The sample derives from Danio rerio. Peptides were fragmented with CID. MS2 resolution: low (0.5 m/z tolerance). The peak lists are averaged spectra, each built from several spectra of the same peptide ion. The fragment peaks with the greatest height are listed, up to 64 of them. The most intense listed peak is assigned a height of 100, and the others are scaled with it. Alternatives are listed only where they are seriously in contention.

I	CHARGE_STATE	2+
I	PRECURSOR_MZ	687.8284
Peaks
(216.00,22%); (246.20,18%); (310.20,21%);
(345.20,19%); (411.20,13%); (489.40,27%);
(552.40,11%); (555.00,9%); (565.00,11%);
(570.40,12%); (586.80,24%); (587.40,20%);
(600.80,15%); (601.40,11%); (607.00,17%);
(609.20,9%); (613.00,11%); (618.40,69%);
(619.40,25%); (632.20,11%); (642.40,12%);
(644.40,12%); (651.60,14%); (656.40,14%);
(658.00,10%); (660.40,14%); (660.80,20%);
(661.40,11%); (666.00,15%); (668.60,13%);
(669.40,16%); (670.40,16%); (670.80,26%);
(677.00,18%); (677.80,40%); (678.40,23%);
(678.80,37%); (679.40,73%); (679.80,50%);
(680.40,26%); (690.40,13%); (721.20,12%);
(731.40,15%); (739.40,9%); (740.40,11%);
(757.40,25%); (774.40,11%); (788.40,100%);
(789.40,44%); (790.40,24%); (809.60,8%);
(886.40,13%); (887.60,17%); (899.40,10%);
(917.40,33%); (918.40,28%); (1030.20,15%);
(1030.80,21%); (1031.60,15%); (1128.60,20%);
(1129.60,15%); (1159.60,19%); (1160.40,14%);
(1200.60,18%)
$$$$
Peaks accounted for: 788.40 y7 | 618.40 y5 | 679.80 precursor-NH3 2+ | 789.40 y7 13C | 917.40 y8 | 489.40 y4 | 757.40 b7 | 619.40 y5 13C | 216.00 b2 | 587.40 b5 | 345.20 b3 | 1159.60 y10 | 1200.60 b11 | 246.20 y2 | 731.40 y6 | 1160.40 y10 13C | 886.40 b8 | 570.40 b5-NH3 | 644.40 b6 or y11 2+ | 740.40 b7-NH3 | 739.40 b7-H2O
Peptide: SQELEGLENEAR
Conf.: secure, 99%
PTMs: none; Formula: C55H91N17O24; Calculated mass: 1373.6423 Da; Matched intensity: 43%; Cleavages seen: 9 of 11; Order taken from the database: S1-Q2, N9-E10